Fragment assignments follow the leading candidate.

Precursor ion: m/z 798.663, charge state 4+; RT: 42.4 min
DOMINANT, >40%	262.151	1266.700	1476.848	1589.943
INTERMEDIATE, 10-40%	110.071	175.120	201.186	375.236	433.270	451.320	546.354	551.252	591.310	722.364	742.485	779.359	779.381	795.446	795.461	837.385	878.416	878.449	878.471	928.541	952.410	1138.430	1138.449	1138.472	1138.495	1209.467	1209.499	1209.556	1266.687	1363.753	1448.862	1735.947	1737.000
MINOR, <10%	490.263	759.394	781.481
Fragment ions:
ion	m/z
y1 +R	175.120
y3 +SL	375.236
y4 +D	490.263
y5 +T	591.310
y6 +M	722.364
y7 +D	837.385
y8 +D	952.410
y10 +GE	1138.472
y11 +A	1209.499
b6	1266.700
b7 +P	1363.753
b8 +L	1476.848
b9 +L	1589.943
b9^2	795.461
b10 +F	1737.000
a8	1448.862
Possible peptides:
- (itraq8)-AK(itraq8)EEEAPLLFFVAGEDDMTDSLR - secure, 99%
Calculated monoisotopic mass: 3190.6318 Da
Precursor neutral mass: 3190.623 Da
Residues the ladder does not order: A1-A6, F11-V12, G14-E15, S21-L22

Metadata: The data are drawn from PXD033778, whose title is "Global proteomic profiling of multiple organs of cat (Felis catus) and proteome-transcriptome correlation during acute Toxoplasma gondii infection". The sample comes from Felis catus. Sample conditions: time: 7 days post-infection. Enzyme: trypsin. The mass spectrometer used for acquisition was TripleTOF 5600.